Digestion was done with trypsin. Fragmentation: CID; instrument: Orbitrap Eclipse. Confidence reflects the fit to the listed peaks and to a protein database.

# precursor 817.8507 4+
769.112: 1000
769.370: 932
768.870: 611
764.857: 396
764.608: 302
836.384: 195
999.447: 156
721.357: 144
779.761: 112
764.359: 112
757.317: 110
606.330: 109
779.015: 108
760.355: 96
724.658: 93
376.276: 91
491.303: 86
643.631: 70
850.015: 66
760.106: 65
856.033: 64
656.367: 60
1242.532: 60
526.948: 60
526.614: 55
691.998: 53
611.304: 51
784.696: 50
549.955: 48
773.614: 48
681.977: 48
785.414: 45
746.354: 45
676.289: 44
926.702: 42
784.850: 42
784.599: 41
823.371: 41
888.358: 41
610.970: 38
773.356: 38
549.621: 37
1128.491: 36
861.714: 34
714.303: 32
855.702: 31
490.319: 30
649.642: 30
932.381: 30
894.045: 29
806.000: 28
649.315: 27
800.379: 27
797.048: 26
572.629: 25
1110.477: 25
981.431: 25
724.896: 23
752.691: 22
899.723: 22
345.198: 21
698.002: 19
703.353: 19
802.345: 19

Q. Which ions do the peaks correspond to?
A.
376.276: y1
491.303: y2
606.330: y3
721.357: y4
836.384: y5
999.447: y6
1128.491: y7
1242.532: y8
345.198: b1
656.367: b7^2+
724.896: b8^2+
526.614: b9^3+
676.289: b12^3+
714.303: b13^3+
757.317: b14^3+
850.015: b16^3+
888.358: b17^3+
926.702: b18^3+
981.431: y6-H2O
1110.477: y7-H2O
800.379: b5-NH3
526.948: b9^3+ 13C

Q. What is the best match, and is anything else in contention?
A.
1) [+229.1629]-DMNINHK[+229.1629]HES[+79.9663]S[+79.9663]DNEYDDDDK[+229.1629]: 99%

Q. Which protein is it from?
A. Uncharacterized protein (PF3D7_1312800, Q8IEJ4), residues 2195 to 2214.